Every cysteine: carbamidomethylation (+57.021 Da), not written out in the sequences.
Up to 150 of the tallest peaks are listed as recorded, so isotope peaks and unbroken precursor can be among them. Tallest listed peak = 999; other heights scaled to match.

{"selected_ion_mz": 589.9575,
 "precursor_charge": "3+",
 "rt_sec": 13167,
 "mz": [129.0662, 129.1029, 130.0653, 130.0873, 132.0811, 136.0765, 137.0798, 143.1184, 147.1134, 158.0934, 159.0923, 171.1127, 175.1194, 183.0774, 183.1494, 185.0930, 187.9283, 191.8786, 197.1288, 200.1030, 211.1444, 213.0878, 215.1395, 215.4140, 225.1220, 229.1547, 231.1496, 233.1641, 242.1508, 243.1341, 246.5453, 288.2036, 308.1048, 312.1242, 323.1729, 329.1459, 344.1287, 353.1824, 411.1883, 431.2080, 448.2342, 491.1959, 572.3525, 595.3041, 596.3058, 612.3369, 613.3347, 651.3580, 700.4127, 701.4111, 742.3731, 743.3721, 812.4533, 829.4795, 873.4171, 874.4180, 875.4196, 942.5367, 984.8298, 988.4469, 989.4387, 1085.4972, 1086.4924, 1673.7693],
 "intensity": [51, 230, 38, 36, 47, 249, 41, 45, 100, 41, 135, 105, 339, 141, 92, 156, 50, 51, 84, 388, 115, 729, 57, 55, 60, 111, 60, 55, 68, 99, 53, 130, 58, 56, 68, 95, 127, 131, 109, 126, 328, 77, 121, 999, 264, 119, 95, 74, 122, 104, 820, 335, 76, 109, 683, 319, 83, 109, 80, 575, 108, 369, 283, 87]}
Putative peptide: AQELGLAPDMFFCLR (99%)
Chemical formula: C79H122N20O22S2
Error: +1.3 ppm
Matched intensity: 73%
Neutral mass: 1766.851 Da
Order not shown by the fragments: A1-Q2, L4-L6
Fragment assignments:
mz,ion
175.1194,y1
288.2036,y2
448.2342,y3
595.3041,y4
742.3731,y5
873.4171,y6
988.4469,y7
1085.4972,y8
200.1030,b2
329.1459,b3
612.3369,b6
158.0934,y1-NH3
431.2080,y3-NH3
183.0774,b2-NH3
312.1242,b3-NH3
143.1184,internal-LG-CO
171.1127,internal-LG
185.0930,internal-PD-CO
213.0878,internal-PD
215.1395,internal-EL-CO
225.1220,internal-EL-H2O
242.1508,internal-GLA
243.1341,internal-EL
308.1048,internal-FC
344.1287,internal-PDM
491.1959,internal-PDMF
596.3058,y4 iso1
613.3347,b6 iso1
743.3721,y5 iso1
874.4180,y6 iso1
875.4196,y6 iso2
1086.4924,y8 iso1

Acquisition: Species: Homo sapiens. Recorded for this sample: material: colon mucosa biopsy; clinical group: rheumatoid arthritis, gastrointestinal healthy; method: label-free LC-MS/MS, Q Exactive Plus, positive DDA. Digestion of the proteins employed trypsin. The peptide ions were fragmented by HCD.